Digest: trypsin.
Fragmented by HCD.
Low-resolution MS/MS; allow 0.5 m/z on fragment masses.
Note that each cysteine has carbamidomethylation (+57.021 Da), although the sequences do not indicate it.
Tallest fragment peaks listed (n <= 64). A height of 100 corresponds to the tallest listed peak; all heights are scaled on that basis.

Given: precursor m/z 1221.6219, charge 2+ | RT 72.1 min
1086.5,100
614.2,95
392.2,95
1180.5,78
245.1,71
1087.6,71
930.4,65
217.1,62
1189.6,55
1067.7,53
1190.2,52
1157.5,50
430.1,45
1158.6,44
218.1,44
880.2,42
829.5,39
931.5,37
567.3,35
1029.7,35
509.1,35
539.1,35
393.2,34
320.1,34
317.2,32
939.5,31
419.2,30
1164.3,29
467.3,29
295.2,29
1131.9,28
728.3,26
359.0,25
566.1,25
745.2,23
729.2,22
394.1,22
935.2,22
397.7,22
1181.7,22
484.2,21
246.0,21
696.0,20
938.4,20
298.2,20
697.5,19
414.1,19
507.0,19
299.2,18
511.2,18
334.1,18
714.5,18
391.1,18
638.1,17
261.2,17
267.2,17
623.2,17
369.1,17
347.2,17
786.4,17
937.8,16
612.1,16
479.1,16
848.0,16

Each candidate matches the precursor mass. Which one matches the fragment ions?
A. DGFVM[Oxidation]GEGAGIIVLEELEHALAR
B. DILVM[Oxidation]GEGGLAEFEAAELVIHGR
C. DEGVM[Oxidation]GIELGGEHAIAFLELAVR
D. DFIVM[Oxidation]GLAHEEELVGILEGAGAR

Best fit: A
Ion types: b and y; matched: 16 for A, 2 for B, 2 for C and 3 for D.

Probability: 99%
Explained peaks: y4+ (430.1), y5+ +H (567.3), y8+ +ELE (938.4), y9+ +E (1067.7), y10+ +L (1180.5), y18++ (939.5), y22++ (1164.3), b3+ +DGF (320.1), b4+ +V (419.2), b5+ +M[Oxidation] (566.1), b6+ +G (623.2), b9+ +EGA (880.2), a4+ (391.1), y10+ isotope (1181.7)